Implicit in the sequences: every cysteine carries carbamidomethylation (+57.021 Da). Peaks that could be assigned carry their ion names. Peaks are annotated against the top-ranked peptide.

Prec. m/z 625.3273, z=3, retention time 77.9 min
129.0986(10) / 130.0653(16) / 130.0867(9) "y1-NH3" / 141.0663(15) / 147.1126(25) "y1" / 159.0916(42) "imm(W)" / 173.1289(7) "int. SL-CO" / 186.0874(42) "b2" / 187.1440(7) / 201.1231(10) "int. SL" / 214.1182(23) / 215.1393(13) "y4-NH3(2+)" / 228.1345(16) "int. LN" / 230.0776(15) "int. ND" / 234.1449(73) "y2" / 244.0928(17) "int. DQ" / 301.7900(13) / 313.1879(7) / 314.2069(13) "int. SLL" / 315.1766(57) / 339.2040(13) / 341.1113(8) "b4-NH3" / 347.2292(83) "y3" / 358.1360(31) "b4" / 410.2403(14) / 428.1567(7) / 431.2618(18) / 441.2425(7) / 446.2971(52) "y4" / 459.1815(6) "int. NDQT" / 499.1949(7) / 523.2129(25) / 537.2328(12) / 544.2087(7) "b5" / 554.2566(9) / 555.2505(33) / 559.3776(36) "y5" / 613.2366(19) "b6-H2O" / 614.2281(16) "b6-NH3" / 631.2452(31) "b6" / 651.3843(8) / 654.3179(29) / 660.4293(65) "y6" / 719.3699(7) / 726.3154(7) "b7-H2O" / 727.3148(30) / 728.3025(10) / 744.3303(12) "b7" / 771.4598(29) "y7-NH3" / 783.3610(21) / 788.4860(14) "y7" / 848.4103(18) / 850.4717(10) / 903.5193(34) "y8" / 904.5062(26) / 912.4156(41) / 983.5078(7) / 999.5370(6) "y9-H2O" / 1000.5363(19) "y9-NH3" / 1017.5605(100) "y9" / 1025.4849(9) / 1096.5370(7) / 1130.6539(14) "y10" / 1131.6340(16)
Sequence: NAGDWSLLNDQTLVLSK
Confidence in the match: confident, 99%
Theoretical neutral mass: 1872.9581 Da | Bond coverage: 14 of 16 | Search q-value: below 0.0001 | Organism: Sordaria macrospora | Order not shown by the fragments: N1-A2, G3-D4
Another precursor seems to contribute: VNVQPIQAIEEVNM[Oxidation]FK (3+), giving b2 214.1182, b3 313.1879, b4 441.2425, b6 651.3843, y7 912.4156, y9 1096.5370

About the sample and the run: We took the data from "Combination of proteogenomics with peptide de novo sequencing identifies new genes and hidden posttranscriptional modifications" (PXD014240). Sample from Sordaria macrospora. The sample: strain: R19027 (wild type); genotype: wild type; genome: PRJNA391581; material: mycelium; time: 7 days; medium: BMM liquid medium; method: trypsin digestion, pH 8. Proteolysis: trypsin.